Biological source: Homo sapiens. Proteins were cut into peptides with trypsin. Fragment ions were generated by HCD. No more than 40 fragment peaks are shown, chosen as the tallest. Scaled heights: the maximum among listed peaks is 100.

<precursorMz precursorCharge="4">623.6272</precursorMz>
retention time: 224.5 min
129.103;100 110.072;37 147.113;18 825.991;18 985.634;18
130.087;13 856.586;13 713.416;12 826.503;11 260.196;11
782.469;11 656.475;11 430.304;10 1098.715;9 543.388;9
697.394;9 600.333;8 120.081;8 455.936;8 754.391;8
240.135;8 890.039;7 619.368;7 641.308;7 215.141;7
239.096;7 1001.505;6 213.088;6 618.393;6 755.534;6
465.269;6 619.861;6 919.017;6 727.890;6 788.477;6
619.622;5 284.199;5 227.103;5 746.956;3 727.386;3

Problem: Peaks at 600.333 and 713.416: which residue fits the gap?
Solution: Observed difference: 113.083. Matching residue: leucine or isoleucine (L/I). Residue mass: 113.084.

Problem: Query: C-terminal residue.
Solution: Lysine [K].

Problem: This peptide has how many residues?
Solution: 24 residues in total.

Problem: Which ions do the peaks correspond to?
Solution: y1 (147.113), y2 (260.196), y4 (430.304), y5 (543.388), y6 (656.475), y7 (755.534), y8 (856.586), y9 (985.634), y10 (1098.715), y11++ (618.393), y14++ (746.956), y15++ (782.469), y16++ (825.991), y17++ (890.039), y23+++ (788.477), b6 (600.333), b7 (713.416), b14++ (697.394), b14+++ (465.269), y1-H2O (129.103), y1-NH3 (130.087), b2-H2O (240.135), b13-H2O++ (619.861), prec-NH3++++ (619.368), ILG internal (284.199), immonium H (110.072), prec-NH3++++ M+1 (619.622)

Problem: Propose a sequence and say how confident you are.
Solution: KELASALKSALSGHLETVILGLLK (firm)